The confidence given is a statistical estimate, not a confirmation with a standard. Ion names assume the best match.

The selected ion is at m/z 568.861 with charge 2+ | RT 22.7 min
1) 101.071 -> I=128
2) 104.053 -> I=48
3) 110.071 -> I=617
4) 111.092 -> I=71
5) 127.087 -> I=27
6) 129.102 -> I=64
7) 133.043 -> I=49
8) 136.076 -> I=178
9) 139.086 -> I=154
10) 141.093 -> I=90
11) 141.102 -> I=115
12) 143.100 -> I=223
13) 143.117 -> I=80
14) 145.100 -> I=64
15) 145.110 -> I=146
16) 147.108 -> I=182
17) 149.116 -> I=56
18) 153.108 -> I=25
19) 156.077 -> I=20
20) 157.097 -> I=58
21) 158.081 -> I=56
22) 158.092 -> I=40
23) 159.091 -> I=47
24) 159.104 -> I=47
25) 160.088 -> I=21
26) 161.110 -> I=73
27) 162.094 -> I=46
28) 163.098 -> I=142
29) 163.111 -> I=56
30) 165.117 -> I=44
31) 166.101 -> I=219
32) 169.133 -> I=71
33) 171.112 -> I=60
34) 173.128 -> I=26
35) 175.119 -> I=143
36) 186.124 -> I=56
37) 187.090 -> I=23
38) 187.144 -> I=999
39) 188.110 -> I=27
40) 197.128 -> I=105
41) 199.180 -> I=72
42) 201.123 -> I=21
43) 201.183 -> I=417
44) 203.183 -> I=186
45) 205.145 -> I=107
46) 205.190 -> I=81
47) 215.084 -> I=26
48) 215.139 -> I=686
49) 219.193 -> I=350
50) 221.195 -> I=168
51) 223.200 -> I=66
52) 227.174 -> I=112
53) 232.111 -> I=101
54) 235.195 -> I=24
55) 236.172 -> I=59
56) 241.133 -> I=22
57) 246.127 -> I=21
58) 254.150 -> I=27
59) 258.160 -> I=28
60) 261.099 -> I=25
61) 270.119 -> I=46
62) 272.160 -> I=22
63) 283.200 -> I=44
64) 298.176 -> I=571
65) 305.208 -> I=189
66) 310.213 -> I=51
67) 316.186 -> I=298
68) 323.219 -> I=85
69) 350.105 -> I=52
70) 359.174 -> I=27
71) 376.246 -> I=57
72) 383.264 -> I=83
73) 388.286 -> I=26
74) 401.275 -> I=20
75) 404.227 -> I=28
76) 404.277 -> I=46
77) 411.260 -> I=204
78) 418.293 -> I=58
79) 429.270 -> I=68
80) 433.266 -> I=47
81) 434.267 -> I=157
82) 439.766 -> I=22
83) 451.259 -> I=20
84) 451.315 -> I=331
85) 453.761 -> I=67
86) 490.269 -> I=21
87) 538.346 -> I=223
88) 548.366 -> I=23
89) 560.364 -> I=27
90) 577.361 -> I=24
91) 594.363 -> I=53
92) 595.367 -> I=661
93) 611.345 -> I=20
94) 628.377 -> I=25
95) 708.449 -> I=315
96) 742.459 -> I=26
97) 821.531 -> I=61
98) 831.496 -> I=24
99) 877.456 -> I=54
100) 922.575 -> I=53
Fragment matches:
451.315	y1
538.346	y2
595.367	y3
708.449	y4
821.531	y5
922.575	y6
215.139	b2
316.186	b3
429.270	b4
577.361	y3-H2O
197.128	b2-H2O
298.176	b3-H2O
411.260	b4-H2O
187.144	a2
401.275	a4
305.208	cleaved tag
Best candidate: TLTLIGSK(+304.21)
Confidence in the match: 99%
Mods: an iTRAQ 8-plex tag on K8
Molecular formula: C44[13C]7H93N12[15N]O15
Bonds covered: 6 of 7
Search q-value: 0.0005
Order not fixed by the main ion series: T1-L2

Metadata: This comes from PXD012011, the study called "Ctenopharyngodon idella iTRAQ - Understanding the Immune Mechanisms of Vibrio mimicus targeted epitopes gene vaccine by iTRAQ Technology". Sample organism: Ctenopharyngodon idella. Proteins were proteolysed with trypsin. The measurements were made on Q Exactive.